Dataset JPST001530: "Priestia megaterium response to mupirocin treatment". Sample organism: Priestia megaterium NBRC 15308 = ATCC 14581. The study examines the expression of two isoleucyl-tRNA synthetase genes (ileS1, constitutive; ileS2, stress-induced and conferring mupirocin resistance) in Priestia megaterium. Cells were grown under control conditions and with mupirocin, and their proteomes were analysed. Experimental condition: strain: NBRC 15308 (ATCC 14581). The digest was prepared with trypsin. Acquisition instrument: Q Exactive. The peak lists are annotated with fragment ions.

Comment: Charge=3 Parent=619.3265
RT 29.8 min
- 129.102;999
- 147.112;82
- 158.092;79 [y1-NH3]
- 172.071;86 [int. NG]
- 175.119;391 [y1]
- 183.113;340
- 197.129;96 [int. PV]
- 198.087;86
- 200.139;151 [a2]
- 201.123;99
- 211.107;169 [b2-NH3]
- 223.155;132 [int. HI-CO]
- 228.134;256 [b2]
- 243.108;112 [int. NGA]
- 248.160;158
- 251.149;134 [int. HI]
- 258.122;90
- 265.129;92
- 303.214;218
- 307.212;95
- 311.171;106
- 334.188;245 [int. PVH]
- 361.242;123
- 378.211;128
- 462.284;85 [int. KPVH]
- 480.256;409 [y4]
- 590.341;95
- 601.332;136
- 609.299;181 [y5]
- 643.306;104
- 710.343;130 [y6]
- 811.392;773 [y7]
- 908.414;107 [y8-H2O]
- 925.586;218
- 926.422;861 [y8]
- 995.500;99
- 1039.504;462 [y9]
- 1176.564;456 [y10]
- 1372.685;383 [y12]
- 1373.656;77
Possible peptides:
* LNGAKPVHIDTTETGFR: 99%
Modifications: none; Error: -0.6 ppm; Backbone bonds with an ion: 10 of 16; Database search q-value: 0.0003; Source protein: Aminotransferase (BG04_3606, A0A0B6ALA0); Residues: 132-148; Protein's organism: Priestia megaterium; Stretches of unproven order: L1-N2, G3-K5, P6-V7, T14-F16